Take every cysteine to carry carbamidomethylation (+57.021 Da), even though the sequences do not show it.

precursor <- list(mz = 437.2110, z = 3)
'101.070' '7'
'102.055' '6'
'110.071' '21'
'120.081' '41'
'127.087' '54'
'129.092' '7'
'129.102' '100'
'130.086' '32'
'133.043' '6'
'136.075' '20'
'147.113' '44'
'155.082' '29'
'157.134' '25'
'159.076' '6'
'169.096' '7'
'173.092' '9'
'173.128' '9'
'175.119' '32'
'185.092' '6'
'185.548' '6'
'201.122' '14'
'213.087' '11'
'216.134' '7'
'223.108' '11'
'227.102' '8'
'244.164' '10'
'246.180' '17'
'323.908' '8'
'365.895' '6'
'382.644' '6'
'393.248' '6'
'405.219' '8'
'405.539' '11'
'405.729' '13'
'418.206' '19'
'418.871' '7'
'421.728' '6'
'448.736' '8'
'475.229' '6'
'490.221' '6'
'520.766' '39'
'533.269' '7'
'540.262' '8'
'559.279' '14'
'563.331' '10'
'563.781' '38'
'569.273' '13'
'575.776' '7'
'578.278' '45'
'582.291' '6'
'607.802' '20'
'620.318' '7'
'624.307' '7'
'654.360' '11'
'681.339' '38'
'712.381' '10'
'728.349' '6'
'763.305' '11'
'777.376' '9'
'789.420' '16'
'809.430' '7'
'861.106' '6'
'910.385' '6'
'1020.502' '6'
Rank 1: GPDGSSKGCAFVK
Match confidence: 0.99
Competing matches: none
Mass error: -1.6 ppm
Share of listed intensity explained: 51%
Neutral mass: 1308.611 Da
Residues the ladder does not order: G4-S5, C9-A10
What each peak is: y1 (147.113) | y2 (246.180) | y3 (393.248) | y5 (624.307) | y6 (681.339) | y7 (809.430) | y7(2+) (405.219) | y8(2+) (448.736) | y10(2+) (520.766) | y11(2+) (578.278) | y12(3+) (418.206) | b2 (155.082) | y1-H2O (129.102) | y1-NH3 (130.086) | y11-H2O(2+) (569.273) | a2 (127.087) | Imm-F (120.081) | Imm-C(cam) (133.043)

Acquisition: Experimental condition: run type: standard. Tandem mass spectra were obtained by HCD. The sample consists of synthetic peptides.